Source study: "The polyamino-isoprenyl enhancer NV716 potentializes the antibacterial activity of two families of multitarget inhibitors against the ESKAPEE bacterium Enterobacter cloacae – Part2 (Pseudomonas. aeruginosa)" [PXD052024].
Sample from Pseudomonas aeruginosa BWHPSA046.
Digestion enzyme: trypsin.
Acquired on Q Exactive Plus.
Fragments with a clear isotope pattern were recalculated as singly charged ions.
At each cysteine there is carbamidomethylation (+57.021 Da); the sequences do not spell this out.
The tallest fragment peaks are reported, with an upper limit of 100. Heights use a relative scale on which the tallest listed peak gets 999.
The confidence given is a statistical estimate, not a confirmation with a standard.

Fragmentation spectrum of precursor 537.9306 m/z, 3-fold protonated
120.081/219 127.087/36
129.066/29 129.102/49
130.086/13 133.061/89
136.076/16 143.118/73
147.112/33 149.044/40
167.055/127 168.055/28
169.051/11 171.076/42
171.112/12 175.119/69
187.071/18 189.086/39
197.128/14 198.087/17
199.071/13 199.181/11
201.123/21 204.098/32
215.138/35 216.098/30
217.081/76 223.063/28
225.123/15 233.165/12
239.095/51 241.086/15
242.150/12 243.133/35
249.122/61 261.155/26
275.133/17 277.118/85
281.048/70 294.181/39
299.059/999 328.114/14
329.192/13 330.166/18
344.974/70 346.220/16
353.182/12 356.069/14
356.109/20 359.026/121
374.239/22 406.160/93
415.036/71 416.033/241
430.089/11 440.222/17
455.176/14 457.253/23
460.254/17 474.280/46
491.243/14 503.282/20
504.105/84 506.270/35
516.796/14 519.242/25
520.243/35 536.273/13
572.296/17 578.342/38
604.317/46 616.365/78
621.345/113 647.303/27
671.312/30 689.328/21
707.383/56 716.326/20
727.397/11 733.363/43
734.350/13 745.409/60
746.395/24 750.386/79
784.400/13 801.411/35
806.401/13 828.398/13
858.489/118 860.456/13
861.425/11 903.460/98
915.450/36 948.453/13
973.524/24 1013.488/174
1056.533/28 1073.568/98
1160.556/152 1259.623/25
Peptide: FEELQSQEFQK(carb)R (good, 90%)
Mods: carbamylation on K11
Elemental formula: C70H106N20O24
Precursor mass error: +0.7 ppm
Share of listed intensity explained: 19%
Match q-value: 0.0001
Organism: Pseudomonas aeruginosa
Order taken from the database: F1-E2, S6-Q7
Assigned peaks:
imm. F: 120.081
y1: 175.119
a2: 249.122
b2: 277.118
y2-NH3: 329.192
y2: 346.220
b3: 406.160
y3-NH3: 457.253
y3: 474.280
b4: 519.242
y4-NH3: 604.317
y4: 621.345
b5: 647.303
b6-H2O: 716.326
y5-NH3: 733.363
y5: 750.386
y6-NH3: 861.425
y7-NH3: 948.453